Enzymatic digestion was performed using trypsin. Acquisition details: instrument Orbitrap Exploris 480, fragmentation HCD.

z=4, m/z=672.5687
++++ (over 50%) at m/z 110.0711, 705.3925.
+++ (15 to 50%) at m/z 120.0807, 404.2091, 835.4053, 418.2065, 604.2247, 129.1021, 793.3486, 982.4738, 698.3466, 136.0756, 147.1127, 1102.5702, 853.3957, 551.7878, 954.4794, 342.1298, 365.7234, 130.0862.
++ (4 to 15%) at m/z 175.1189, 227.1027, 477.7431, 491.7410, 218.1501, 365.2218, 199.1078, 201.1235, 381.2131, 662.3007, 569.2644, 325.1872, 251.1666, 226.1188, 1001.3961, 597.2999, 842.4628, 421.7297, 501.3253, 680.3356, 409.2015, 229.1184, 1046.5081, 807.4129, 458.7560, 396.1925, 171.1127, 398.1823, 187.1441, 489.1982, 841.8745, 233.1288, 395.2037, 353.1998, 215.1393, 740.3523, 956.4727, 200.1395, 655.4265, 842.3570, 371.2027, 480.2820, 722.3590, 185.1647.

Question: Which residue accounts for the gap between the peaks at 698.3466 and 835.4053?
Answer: The observed gap, 137.0587, agrees with the residue mass of histidine (H), 137.0589.

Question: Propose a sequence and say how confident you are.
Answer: VDRPETHFPEDFDPYHPQVYAK 99%

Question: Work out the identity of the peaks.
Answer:
147.1127: y1
218.1501: y2
381.2131: y3
480.2820: y4
705.3925: y6
353.1998: y6++
421.7297: y7++
1102.5702: y9
551.7878: y9++
740.3523: y12++
853.3957: y14++
569.2644: y14+++
371.2027: b3
597.2999: b5
698.3466: b6
835.4053: b7
418.2065: b7++
982.4738: b8
491.7410: b8++
662.3007: b11++
793.3486: b13++
841.8745: b14++
129.1021: y1-H2O
130.0862: y1-NH3
200.1395: y2-H2O
201.1235: y2-NH3
226.1188: b4-NH3++
680.3356: b6-H2O
409.2015: b7-H2O++
807.4129: a7
954.4794: a8
199.1078: int. PE-CO
227.1027: int. PE
325.1872: int. PQV
342.1298: int. PED
398.1823: int. PYH
489.1982: int. FPED
604.2247: int. PEDFD
722.3590: int. PYHPQV
110.0711: H immonium
120.0807: F immonium
136.0756: Y immonium

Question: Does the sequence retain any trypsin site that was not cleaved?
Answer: It has none.

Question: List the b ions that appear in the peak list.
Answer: b3, b5, b6, b7, b8, b11, b13 and b14.